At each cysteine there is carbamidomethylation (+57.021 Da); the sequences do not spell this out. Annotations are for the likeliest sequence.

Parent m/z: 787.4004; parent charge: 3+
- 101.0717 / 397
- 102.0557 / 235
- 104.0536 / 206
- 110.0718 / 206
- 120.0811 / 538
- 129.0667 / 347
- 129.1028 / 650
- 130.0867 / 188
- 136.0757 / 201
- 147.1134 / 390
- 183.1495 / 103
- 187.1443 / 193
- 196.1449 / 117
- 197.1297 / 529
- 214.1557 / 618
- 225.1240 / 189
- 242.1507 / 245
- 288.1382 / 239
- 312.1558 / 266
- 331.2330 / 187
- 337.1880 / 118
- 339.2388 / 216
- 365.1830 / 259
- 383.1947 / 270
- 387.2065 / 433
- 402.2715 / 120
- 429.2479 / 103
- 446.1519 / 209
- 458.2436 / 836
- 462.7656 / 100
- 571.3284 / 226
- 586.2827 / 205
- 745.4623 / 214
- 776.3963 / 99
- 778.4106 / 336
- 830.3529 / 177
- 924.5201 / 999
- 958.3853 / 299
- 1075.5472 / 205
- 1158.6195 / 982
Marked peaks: 147.1134 is y1 +K | 586.2827 is y4 +EYF | 924.5201 is y7 +PLK | 462.7656 is y7++ | 1158.6195 is y9 +SF | 242.1507 is b2 +QL | 129.1028 is y1-H2O | 130.0867 is y1-NH3 | 225.1240 is b2-NH3 | 312.1558 is b3-NH3 | 383.1947 is b4-NH3 | 958.3853 is b9-H2O | 101.0717 is a1 | 214.1557 is a2 | 339.2388 is internal PLK | 446.1519 is internal NSDE | 778.4106 is internal PLKEYF | 102.0557 is Imm-E | 104.0536 is Imm-M | 120.0811 is Imm-F | 136.0757 is Imm-Y
ID: QLSAMNSDELISFPLKEYFK, high, 90%
Calculated monoisotopic mass: 2359.1770 Da; Precursor error: +1.0 ppm; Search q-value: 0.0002; Residues whose order the peaks leave open: Q1-L2, S3-I11, S12-F13, P14-K16, E17-F19

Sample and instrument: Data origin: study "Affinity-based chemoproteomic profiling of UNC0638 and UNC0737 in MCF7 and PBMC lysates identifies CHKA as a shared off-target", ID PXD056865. Sample species: Homo sapiens. Sample conditions: strain: MCF7; material: whole cell lysate; extract: affinity pull-down on immobilised UNC0965 (biotinylated UNC0638). Peptides were produced with trypsin as the protease. Instrument used: Q Exactive. The software merged each recognised isotope cluster into one peak at charge 1.